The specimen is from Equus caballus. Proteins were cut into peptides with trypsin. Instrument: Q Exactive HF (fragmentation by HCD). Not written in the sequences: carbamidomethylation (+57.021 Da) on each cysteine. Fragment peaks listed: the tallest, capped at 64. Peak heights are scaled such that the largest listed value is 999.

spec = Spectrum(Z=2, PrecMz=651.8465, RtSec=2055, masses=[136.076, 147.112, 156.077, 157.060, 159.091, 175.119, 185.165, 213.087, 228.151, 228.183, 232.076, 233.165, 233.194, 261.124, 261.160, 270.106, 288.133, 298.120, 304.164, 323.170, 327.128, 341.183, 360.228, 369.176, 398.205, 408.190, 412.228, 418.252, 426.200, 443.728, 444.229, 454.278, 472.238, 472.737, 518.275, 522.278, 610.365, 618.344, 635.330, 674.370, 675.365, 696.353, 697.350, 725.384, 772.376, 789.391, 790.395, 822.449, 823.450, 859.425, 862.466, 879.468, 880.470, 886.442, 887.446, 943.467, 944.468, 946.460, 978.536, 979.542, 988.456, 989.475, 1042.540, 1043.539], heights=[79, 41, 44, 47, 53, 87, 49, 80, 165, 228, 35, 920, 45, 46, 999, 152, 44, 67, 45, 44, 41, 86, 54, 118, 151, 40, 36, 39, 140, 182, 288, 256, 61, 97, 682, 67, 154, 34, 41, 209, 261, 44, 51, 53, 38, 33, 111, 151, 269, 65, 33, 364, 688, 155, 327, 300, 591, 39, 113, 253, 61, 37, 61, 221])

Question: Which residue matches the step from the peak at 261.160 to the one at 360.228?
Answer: Taking the difference yields 99.068, in agreement with valine (V), residue mass 99.068.

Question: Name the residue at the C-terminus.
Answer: R, that is, arginine.

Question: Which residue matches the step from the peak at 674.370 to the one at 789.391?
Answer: Measured gap 115.021 versus residue mass 115.027: a match to aspartate (D).

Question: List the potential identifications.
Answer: FLVGPDGVPVM(ox)R
Posterior probability: 0.99

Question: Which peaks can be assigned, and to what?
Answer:
ion	m/z
y1+	175.12
y4+	518.28
y6+	674.37
y7+	789.39
y8+	886.44
y8++	443.73
y9+	943.47
y9++	472.24
y10+	1042.54
b2+	261.16
b3+	360.23
y4-CH4SO+	454.28
y6-CH4SO+	610.37
y8-CH4SO+	822.45
y9-CH4SO+	879.47
y10-CH4SO+	978.54
a2+	233.17
internal-GPD	270.11
internal-GPDG	327.13
internal-VGPD	369.18

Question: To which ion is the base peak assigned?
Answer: m/z 261.160: b2+, the first 2 residues (FL), charge 1+.

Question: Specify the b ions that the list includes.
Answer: b2 and b3.

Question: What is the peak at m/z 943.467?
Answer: m/z 943.467 is assigned as y9+, that is, the last 9 residues (GPDGVPVMR), charge 1+.